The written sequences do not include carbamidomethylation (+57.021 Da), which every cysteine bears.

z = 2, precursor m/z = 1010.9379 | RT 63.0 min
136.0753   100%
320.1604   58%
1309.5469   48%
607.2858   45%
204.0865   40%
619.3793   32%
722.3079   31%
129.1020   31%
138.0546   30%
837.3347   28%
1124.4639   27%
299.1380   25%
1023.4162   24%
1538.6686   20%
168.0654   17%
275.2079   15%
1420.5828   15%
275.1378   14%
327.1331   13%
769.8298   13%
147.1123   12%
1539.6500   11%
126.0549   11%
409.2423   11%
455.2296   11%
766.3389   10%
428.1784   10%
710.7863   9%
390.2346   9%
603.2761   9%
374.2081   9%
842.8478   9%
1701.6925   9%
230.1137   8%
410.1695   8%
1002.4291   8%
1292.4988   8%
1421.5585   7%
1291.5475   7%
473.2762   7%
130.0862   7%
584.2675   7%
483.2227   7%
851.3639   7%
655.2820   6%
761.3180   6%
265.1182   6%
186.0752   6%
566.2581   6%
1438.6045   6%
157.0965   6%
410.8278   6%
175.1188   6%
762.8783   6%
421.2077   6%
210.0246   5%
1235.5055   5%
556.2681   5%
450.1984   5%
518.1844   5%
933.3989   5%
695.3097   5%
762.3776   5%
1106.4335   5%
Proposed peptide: GVYYTQGQTWDDGCDKK
Certainty: near certain, 99%
Monoisotopic mass: 2019.8633 Da; Precursor mass error: -1.0 ppm; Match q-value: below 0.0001; Measured neutral mass: 2019.861 Da
Peak labels:
136.0753	imm(Y)
320.1604	b3
1309.5469	y11
607.2858	y5
722.3079	y6
129.1020	a2
837.3347	y7
1124.4639	y9
299.1380	int(YY-CO)
1023.4162	y8
1538.6686	y13
275.2079	y2
1420.5828	y12-NH3
327.1331	int(YY)
769.8298	y13++
147.1123	y1
455.2296	a4
428.1784	int(YYT)
710.7863	y12-NH3++
390.2346	y3
842.8478	y14-NH3++
1701.6925	y14
230.1137	int(TQ)
410.1695	int(YYT-H2O)
1002.4291	prec-NH3++
1291.5475	y11-H2O
130.0862	y1-NH3
584.2675	b5
483.2227	b4
851.3639	y14++
655.2820	y11++
761.3180	y13-NH3++
265.1182	int(YT)
566.2581	b5-H2O
157.0965	b2
1235.5055	y10-NH3
450.1984	int(YTQG)
518.1844	int(TWDD)
695.3097	b6-NH3

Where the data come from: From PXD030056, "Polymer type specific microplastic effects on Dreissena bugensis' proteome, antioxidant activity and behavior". Sample origin: Dreissena rostriformis bugensis. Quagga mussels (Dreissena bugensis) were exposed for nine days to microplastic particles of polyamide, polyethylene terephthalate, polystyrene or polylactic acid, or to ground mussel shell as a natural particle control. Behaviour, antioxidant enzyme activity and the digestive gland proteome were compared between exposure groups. Sample conditions: material: digestive gland. Proteins were cut into peptides with trypsin. Source instrument: Q Exactive HF-X.